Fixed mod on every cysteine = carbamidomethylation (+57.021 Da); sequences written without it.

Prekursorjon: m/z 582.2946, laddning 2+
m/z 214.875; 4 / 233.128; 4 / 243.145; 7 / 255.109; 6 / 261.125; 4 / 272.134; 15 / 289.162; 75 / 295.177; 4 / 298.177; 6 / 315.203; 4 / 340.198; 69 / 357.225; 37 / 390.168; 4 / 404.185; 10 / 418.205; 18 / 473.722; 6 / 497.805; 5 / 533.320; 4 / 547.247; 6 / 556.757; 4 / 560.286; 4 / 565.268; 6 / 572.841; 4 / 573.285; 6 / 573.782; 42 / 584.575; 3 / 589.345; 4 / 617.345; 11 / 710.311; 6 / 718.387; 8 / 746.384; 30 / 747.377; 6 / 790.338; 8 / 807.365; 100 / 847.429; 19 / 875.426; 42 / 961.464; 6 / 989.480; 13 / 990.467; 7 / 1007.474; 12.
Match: K(lac)RPYEENR
Probability: 90%
Calculated mass: 1162.5731 Da; Error: +1.3 ppm; Intensity explained: 84%; Cleavages seen: 5 of 7; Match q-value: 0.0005; Source protein: Heterogeneous nuclear ribonucleoprotein U-like protein 1 (HNRNPUL1, Q9BUJ2); Species: Homo sapiens
Peak annotations: 233.13 (PY-CO internal), 261.13 (PY internal), 272.13 (y2-NH3), 289.16 (y2), 340.20 (b2-NH3), 357.23 (b2), 390.17 (PYE internal), 404.19 (y6²⁺), 418.21 (y3), 473.72 (y7-NH3²⁺), 547.25 (y4), 573.29 (precursor-H2O²⁺), 573.78 (precursor-NH3²⁺), 589.35 (a4), 617.35 (b4), 710.31 (y5), 718.39 (a5), 746.38 (b5), 790.34 (y6-NH3), 807.37 (y6), 847.43 (a6), 875.43 (b6)

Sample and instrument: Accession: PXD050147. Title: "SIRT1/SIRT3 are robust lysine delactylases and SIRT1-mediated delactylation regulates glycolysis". The sample was obtained from Homo sapiens. The sample: strain: HepG2; material: cells; health: hepatoblastoma; genotype: wild type; extract: lysine lactylation peptide enrichment (pan anti-Kla). The peptides come from proteins digested with trypsin. Instrument: Q Exactive HF (fragmentation by HCD).